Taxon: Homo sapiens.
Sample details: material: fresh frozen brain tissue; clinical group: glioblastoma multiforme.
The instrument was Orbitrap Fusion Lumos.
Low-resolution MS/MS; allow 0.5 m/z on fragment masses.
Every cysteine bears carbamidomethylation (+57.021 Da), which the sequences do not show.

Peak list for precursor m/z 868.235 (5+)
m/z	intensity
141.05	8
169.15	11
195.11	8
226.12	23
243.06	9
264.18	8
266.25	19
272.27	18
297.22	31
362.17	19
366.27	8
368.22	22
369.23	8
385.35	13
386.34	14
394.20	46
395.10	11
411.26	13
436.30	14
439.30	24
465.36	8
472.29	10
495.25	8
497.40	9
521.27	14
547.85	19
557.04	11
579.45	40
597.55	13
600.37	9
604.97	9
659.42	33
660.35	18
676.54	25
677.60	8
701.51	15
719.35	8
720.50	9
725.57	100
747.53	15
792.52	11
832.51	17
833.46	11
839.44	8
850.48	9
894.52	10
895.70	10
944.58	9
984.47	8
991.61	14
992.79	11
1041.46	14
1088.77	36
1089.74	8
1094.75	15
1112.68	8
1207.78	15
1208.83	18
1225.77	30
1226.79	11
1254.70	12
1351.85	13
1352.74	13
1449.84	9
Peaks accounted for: none made
Top hit: no confident match
Observed mass: 4336.139 Da